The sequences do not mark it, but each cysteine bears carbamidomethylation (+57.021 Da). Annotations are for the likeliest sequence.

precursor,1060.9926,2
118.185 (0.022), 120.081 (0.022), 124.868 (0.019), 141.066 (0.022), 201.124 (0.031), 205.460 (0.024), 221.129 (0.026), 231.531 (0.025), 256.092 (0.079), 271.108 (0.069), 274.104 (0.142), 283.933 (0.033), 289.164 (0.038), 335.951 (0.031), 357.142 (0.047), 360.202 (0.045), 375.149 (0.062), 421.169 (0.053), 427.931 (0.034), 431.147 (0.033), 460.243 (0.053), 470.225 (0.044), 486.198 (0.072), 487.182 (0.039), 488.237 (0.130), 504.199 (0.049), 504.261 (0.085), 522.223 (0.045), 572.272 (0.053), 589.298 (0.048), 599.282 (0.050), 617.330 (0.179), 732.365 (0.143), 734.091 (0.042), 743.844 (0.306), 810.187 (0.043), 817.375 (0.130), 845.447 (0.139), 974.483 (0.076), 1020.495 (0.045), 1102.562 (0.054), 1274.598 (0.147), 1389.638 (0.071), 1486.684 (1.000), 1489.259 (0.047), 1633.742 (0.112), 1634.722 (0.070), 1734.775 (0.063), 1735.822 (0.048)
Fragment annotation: 120.08 = F immonium | 141.07 = b2-H2O | 256.09 = b3-H2O | 274.10 = b3 | 289.16 = y3 | 360.20 = y4 | 460.24 = a5 | 470.23 = b5-H2O | 488.24 = b5 | 504.26 = y6 | 617.33 = y7 | 732.37 = b7 | 743.84 = y15++ | 817.38 = y16++ | 845.45 = y9 | 974.48 = y10 | 1102.56 = y11 | 1274.60 = y13 | 1389.64 = b13 | 1486.68 = y15 | 1633.74 = y16 | 1734.78 = y17
Possible sequences:
  GTDITFPDGDQELDLGSAGGR, probability 0.99
Monoisotopic mass: 2119.9658 Da
Precursor mass error: +2.3 ppm
Intensity explained: 73%
Bonds covered: 14 of 20

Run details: Species of origin: Homo sapiens. Peptide fragmentation: HCD.